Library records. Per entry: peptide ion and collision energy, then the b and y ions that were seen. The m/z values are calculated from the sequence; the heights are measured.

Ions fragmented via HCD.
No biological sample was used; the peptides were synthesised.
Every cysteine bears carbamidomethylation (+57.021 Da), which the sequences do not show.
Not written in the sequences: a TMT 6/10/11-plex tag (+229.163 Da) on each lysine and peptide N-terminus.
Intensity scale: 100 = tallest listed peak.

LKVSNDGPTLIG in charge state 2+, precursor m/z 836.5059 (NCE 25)
> 343.254;2 <b1>
> 500.308;2 <y5>
> 557.329;6 <y6>
> 558.345;41 <b6²⁺>
> 586.856;3 <b7²⁺>
> 635.382;3 <b8²⁺>
> 685.906;35 <b9²⁺>
> 700.512;2 <b2>
> 742.448;94 <b10²⁺>
> 798.990;100 <b11²⁺>
> 1000.656;2 <b5>
> 1115.682;9 <b6>
> 1172.704;3 <b7>
> 1329.758;1 <y11>
> 1370.804;1 <b9>

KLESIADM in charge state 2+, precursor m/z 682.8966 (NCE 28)
> 150.058;2 <y1>
> 265.085;4 <y2>
> 336.122;1 <y3>
> 458.797;10 <b4²⁺>
> 515.339;27 <b5²⁺>
> 550.858;36 <b6²⁺>
> 587.428;2 <b1>
> 608.371;100 <b7²⁺>
> 829.555;1 <b3>
> 1029.671;1 <b5>

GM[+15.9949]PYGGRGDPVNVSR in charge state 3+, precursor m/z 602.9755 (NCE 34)
> 175.119;17 <y1>
> 336.195;4 <y6²⁺>
> 434.227;8 <b2>
> 568.771;79 <b9²⁺>
> 666.832;4 <b11²⁺>
> 671.383;100 <y6>
> 687.350;12 <y13²⁺>
> 723.854;8 <b12²⁺>
> 816.904;4 <b14²⁺>
> 843.432;4 <y8>

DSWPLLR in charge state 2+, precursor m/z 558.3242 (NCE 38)
> 175.119;100 <y1>
> 288.203;6 <y2>
> 345.197;64 <b1>
> 401.287;2 <y3>
> 432.229;28 <b2>
> 498.340;21 <y4>
> 618.308;73 <b3>
> 684.419;7 <y5>
> 715.361;7 <b4>
> 771.451;62 <y6>
> 828.445;36 <b5>
> 941.529;9 <b6>

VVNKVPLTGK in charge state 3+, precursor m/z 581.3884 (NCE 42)
> 329.239;33 <b1>
> 376.276;26 <y1>
> 428.307;12 <b2>
> 433.297;24 <y2>
> 450.308;58 <b4²⁺>
> 499.842;39 <b5²⁺>
> 534.345;32 <y3>
> 542.350;12 <b3>
> 600.908;4 <y7²⁺>
> 604.910;8 <b7²⁺>
> 647.429;13 <y4>
> 655.434;3 <b8²⁺>
> 657.929;5 <y8²⁺>
> 707.463;12 <y9²⁺>
> 744.482;100 <y5>
> 843.550;18 <y6>
> 899.608;7 <b4>
> 998.676;4 <b5>

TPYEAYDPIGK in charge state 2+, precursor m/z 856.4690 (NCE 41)
> 331.218;56 <b1>
> 376.276;32 <y1>
> 428.271;1 <b2>
> 433.297;59 <y2>
> 546.381;12 <y3>
> 591.334;8 <b3>
> 643.434;100 <y4>
> 720.377;23 <b4>
> 758.461;7 <y5>
> 791.414;19 <b5>
> 954.477;3 <b6>
> 992.561;3 <y7>
> 1069.504;11 <b7>
> 1121.604;1 <y8>
> 1381.720;1 <y10>

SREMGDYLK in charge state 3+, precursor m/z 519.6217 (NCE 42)
> 237.155;10 <b2²⁺>
> 301.677;7 <b3²⁺>
> 317.202;4 <b1>
> 367.197;2 <b4²⁺>
> 376.276;79 <y1>
> 395.708;3 <b5²⁺>
> 453.221;100 <b6²⁺>
> 473.303;2 <b2>
> 489.360;40 <y2>
> 534.753;9 <b7²⁺>
> 591.295;5 <b8²⁺>
> 602.346;1 <b3>
> 652.423;24 <y3>
> 767.450;4 <y4>
> 790.408;2 <b5>
> 824.472;7 <y5>
> 905.435;16 <b6>
> 955.512;2 <y6>
> 1068.498;4 <b7>
> 1084.555;1 <y7>
> 1181.582;2 <b8>

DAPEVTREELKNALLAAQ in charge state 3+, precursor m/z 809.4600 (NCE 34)
> 147.076;100 <y1>
> 218.114;58 <y2>
> 289.151;10 <y3>
> 345.197;88 <b1>
> 402.235;5 <y4>
> 416.234;42 <b2>
> 499.777;14 <b7²⁺>
> 513.287;3 <b3>
> 564.298;7 <b8²⁺>
> 628.820;20 <b9²⁺>
> 642.330;36 <b4>
> 685.362;3 <b10²⁺>
> 741.398;22 <b5>
> 792.967;3 <y12²⁺>
> 842.446;14 <b6>
> 863.991;10 <b11²⁺>
> 893.025;8 <y14²⁺>
> 921.012;19 <b12²⁺>
> 956.531;25 <b13²⁺>
> 957.547;7 <y15²⁺>
> 998.547;2 <b7>
> 1006.073;14 <y16²⁺>
> 1013.073;29 <b14²⁺>
> 1041.591;20 <y17²⁺>
> 1069.615;19 <b15²⁺>
> 1105.133;14 <b16²⁺>
> 1170.741;3 <y9>

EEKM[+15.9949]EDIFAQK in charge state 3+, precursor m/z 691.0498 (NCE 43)
> 359.213;55 <b1>
> 376.276;100 <y1>
> 423.260;20 <b3²⁺>
> 488.255;43 <b2>
> 504.334;55 <y2>
> 561.299;2 <b5²⁺>
> 575.371;75 <y3>
> 618.813;20 <b6²⁺>
> 675.355;5 <b7²⁺>
> 722.440;45 <y4>
> 835.524;32 <y5>
> 845.513;8 <b3>
> 950.551;8 <y6>
> 1079.593;5 <y7>

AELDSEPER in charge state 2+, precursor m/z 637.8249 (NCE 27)
> 175.119;34 <y1>
> 301.207;7 <b1>
> 401.214;61 <y3>
> 430.250;14 <b2>
> 543.334;5 <b3>
> 617.289;95 <y5>
> 658.361;100 <b4>
> 732.316;3 <y6>
> 745.393;4 <b5>
> 845.400;6 <y7>
> 874.436;51 <b6>
> 974.443;7 <y8>
> 1100.531;17 <b8>

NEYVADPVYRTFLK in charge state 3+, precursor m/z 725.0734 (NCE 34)
> 344.213;4 <b1>
> 376.276;9 <y1>
> 473.256;8 <b2>
> 489.360;3 <y2>
> 626.884;100 <y8²⁺>
> 636.319;7 <b3>
> 636.428;2 <y3>
> 735.387;5 <b4>
> 737.476;5 <y4>
> 806.425;3 <b5>
> 921.452;34 <b6>

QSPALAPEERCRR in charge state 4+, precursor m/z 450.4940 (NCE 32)
> 175.119;35 <y1>
> 259.470;1 <y5³⁺>
> 324.180;7 <y4²⁺>
> 331.220;1 <y2>
> 334.835;27 <y7³⁺>
> 358.229;23 <b1>
> 358.514;10 <y8³⁺>
> 388.701;10 <y5²⁺>
> 396.208;3 <y9³⁺>
> 445.261;89 <b2>
> 452.238;4 <y11³⁺>
> 453.222;3 <y6²⁺>
> 491.251;1 <y3>
> 501.749;84 <y7²⁺>
> 537.267;51 <y8²⁺>
> 593.809;49 <y9²⁺>
> 613.351;100 <b4>
> 629.328;18 <y10²⁺>
> 677.854;5 <y11²⁺>
> 726.435;20 <b5>
> 797.472;3 <b6>